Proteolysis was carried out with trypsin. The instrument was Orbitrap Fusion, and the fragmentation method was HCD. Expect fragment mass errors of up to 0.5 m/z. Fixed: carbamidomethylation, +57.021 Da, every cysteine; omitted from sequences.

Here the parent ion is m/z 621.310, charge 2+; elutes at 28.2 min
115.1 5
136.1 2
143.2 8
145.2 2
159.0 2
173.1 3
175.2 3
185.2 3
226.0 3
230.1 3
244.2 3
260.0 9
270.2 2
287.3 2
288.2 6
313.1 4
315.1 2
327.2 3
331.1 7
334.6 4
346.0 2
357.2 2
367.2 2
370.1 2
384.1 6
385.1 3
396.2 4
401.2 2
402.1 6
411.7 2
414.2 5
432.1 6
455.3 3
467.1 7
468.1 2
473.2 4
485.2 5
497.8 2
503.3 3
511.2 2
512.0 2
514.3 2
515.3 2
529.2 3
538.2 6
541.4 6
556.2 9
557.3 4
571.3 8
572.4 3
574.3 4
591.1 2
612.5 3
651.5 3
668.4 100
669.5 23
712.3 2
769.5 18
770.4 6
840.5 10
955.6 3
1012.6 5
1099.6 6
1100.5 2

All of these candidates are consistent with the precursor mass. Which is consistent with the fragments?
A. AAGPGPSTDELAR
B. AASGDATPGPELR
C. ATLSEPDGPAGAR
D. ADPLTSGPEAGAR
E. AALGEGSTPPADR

Candidate B. b and y ions matched in the spectrum: 6 for A, 18 for B, 2 for C, 3 for D and 4 for E.

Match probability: 0.99
Explained peaks:
* 115.1 = a2
* 143.2 = b2
* 175.2 = y1
* 230.1 = b3
* 288.2 = y2
* 384.1 = b5-H2O
* 402.1 = b5
* 455.3 = b6-H2O
* 473.2 = b6
* 514.3 = y4
* 556.2 = b7-H2O
* 557.3 = b7-H2O 13C
* 571.3 = y5
* 572.4 = y5 13C
* 574.3 = b7
* 668.4 = y6
* 669.5 = y6 13C
* 769.5 = y7
* 770.4 = y7 13C
* 840.5 = y8
* 955.6 = y9
* 1012.6 = y10
* 1099.6 = y11
* 1100.5 = y11 13C